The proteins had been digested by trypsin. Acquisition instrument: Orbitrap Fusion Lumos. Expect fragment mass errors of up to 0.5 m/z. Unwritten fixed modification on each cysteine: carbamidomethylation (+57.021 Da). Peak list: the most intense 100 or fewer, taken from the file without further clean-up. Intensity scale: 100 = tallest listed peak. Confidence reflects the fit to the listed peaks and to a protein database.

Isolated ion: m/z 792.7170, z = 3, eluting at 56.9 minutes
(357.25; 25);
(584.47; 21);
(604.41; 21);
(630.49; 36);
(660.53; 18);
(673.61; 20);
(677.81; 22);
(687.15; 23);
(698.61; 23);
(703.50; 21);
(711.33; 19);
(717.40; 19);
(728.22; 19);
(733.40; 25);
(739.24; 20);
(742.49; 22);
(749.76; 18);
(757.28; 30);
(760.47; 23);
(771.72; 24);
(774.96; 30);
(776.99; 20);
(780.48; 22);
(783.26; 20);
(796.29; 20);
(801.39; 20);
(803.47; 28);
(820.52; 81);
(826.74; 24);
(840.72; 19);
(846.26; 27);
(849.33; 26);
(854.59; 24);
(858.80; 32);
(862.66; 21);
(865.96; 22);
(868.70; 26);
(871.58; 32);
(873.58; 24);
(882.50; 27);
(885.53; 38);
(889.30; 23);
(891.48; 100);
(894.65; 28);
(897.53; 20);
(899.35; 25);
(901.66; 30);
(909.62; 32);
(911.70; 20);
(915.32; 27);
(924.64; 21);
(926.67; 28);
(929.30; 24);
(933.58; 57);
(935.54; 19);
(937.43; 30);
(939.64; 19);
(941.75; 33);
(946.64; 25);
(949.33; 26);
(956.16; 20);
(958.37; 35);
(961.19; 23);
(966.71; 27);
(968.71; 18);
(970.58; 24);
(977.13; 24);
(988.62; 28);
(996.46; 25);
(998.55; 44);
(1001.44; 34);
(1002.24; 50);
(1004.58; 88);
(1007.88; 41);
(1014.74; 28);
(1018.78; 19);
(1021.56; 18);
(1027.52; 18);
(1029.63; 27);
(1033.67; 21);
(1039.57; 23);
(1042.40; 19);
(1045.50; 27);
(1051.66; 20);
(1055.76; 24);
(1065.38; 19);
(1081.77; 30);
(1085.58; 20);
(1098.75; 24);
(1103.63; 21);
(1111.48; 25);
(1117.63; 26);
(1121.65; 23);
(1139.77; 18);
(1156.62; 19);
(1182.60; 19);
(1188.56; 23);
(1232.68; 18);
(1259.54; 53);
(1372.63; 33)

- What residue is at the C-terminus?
  Arginine, symbol R.

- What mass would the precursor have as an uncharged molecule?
  The m/z less the proton mass (1.00728), all multiplied by 3, is 2375.129 Da.

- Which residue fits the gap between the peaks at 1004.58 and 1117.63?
  Peak-to-peak difference 113.05; matches leucine or isoleucine (L/I), residue mass 113.08.

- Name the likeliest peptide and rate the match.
  ITCPPEKDSCAIIASEMLGQR (confidence 0.99)

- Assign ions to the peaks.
  357.25 = b3-H2O | 604.41 = y5 | 630.49 = b11++ | 687.15 = b12++ | 733.40 = y6 | 803.47 = y7-NH3 | 820.52 = y7 | 891.48 = y8 | 1001.44 = y18++ | 1004.58 = y9 | 1081.77 = y19++ | 1117.63 = y10 | 1188.56 = b10 | 1259.54 = b11 | 1372.63 = b12

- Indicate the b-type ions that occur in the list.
  b10, b11 and b12.